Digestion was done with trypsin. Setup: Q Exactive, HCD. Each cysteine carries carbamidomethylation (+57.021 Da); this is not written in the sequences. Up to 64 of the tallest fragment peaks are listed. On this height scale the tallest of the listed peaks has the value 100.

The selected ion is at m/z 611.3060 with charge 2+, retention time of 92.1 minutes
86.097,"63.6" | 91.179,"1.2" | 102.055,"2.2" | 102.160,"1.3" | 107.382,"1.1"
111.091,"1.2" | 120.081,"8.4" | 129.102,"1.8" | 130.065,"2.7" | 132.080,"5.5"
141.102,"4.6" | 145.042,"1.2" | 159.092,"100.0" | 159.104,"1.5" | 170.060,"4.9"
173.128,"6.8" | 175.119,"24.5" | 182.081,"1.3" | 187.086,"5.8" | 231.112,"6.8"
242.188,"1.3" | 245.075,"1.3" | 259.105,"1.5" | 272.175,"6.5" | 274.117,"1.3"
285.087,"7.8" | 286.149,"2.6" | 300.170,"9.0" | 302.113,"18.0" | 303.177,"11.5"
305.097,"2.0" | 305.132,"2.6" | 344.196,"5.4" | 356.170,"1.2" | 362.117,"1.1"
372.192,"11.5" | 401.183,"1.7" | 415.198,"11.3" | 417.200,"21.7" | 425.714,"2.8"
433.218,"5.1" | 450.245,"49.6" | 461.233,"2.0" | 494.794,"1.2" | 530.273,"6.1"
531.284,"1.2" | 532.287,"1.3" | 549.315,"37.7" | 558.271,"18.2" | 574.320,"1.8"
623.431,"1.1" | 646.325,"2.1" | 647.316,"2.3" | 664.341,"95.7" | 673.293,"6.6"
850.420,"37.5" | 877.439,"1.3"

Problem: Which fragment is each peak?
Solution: y1 +R 175.119; y2 +Q 303.177; y3 +F 450.245; y4 +V 549.315; y5 +D 664.341; y6 +W 850.420; y6++ 425.714; b2 +(pyro)-QF 259.105; b3 +L 372.192; b4 +W 558.271; b5 +D 673.293; y2-NH3 286.149; y3-NH3 433.218; y4-NH3 532.287; y5-H2O 646.325; y5-NH3 647.316; y6-NH3++ 417.200; a2 231.112; a3 344.196; a4 530.273; LW-CO internal 272.175; WD-CO internal 274.117; LW internal 300.170; WD internal 302.113; WDV internal 401.183; LWD internal 415.198; imm. L/I 86.097; imm. F 120.081; imm. W 159.092

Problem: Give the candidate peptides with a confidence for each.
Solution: (pyro)-QFLWDVFQR
ID confidence: very strong